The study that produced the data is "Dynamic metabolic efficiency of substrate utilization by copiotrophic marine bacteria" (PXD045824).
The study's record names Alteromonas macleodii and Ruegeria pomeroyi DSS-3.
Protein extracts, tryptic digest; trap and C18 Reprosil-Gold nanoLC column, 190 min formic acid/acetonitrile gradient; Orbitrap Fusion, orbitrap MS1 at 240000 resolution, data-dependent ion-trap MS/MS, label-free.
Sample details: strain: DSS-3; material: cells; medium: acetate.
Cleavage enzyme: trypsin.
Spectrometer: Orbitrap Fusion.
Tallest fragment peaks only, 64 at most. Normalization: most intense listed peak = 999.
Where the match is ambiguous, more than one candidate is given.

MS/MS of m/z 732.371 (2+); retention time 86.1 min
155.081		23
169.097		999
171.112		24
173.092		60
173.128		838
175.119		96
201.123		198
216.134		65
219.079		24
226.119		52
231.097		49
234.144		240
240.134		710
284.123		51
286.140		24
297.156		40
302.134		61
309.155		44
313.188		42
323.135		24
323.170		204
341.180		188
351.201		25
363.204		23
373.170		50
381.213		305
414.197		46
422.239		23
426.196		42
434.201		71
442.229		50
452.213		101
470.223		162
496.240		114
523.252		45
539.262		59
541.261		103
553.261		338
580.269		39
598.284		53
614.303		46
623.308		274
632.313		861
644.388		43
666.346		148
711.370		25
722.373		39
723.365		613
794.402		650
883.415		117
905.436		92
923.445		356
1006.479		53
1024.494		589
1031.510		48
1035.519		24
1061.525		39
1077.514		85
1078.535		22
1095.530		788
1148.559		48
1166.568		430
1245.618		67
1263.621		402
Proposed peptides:
1. SIPAATEAGLGDFSK (firm)
Modified residues: none
Molecular formula: C64H102N16O23
Calculated mass: 1462.7304 Da
Share of listed intensity explained: 88%
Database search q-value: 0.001
Protein match: Aconitate hydratase (acnA, Q5LR20)
Species: Ruegeria pomeroyi
Precursor neutral mass: 1462.727 Da
Termini: one end was not made by the enzyme
Order taken from the database: S1-I2, S14-K15
Fragment matches:
int. AT-H2O 155.081
int. PA 169.097
int. GL 171.112
int. AT 173.092
a2 173.128
b2 201.123
y2-H2O 216.134
int. TE 231.097
y2 234.144
int. PAA 240.134
int. ATE-H2O 284.123
int. LGD 286.140
int. ATE 302.134
int. PAAT 341.180
b4-H2O 351.201
y3-H2O 363.204
int. AATE 373.170
y3 381.213
b5-H2O 422.239
int. PAATE 470.223
y4 496.240
y11-H2O++ 539.262
int. PAATEA 541.261
y5 553.261
y13-H2O++ 623.308
y13++ 632.313
y6 666.346
y7 723.365
y8 794.402
y9-H2O 905.436
y9 923.445
y10-H2O 1006.479
y10 1024.494
y11-H2O 1077.514
y11 1095.530
y12-H2O 1148.559
y12 1166.568
y13-H2O 1245.618
y13 1263.621